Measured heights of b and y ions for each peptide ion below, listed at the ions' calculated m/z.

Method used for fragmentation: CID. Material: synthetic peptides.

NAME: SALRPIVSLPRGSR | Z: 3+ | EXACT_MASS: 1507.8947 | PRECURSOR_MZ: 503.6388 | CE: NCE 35
#|mz|I|Annotation
1|159.076|4|b2
2|160.090|1|y3++
3|175.119|6|y1
4|238.140|1|y4++
5|262.151|2|y2
6|263.161|4|b5++
7|272.160|4|b3
8|286.667|11|y5++
9|319.172|9|y3
10|343.209|5|y6++
11|369.237|3|b7++
12|386.725|5|y7++
13|412.753|12|b8++
14|428.262|21|b4
15|436.259|9|y8++
16|469.295|5|b9++
17|475.274|16|y4
18|492.801|13|y9++
19|517.821|3|b10++
20|525.314|2|b5
21|541.327|100|y10++
22|572.326|10|y5
23|595.872|3|b11++
24|619.378|2|y11++
25|624.383|16|b12++
26|638.398|20|b6
27|667.899|59|b13++
28|685.410|2|y6
29|711.439|2|y13++
30|737.467|10|b7
31|772.442|3|y7
32|824.499|23|b8
33|871.511|1|y8
34|937.583|10|b9
35|984.595|1|y9
36|1034.636|1|b10
37|1081.648|1|y10

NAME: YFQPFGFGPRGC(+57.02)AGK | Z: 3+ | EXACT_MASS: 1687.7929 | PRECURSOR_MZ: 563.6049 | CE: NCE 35
#|mz|I|Annotation
1|204.134|1|y2
2|275.171|1|y3
3|311.139|9|b2
4|373.192|1|y7++
5|401.703|4|y8++
6|435.202|1|y4
7|439.198|12|b3
8|475.237|1|y9++
9|492.223|1|y5
10|503.748|3|y10++
11|536.250|1|b4
12|577.282|2|y11++
13|599.296|1|b10++
14|625.809|100|y12++
15|627.806|1|b11++
16|648.325|1|y6
17|683.319|2|b5
18|689.838|25|y13++
19|740.340|1|b6
20|745.377|1|y7
21|763.372|3|y14++
22|802.399|1|y8
23|887.409|1|b7
24|944.430|1|b8
25|1006.489|1|y10
26|1041.483|1|b9

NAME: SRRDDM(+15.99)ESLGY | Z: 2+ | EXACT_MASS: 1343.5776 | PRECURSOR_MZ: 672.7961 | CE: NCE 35
#|mz|I|Annotation
1|239.103|8|y2
2|244.140|3|b2
3|315.651|23|b5++
4|352.187|5|y3
5|389.169|5|b6++
6|400.242|25|b3
7|439.219|14|y4
8|453.690|29|b7++
9|497.206|12|b8++
10|515.268|25|b4
11|551.229|8|y9++
12|553.748|17|b9++
13|568.261|8|y5
14|582.259|43|b10++
15|629.280|2|y10++
16|630.295|100|b5
17|715.297|31|y6
18|777.331|3|b6
19|830.324|5|y7
20|906.373|2|b7
21|945.351|1|y8
22|993.405|1|b8
23|1101.452|3|y9
24|1106.490|1|b9
25|1163.511|1|b10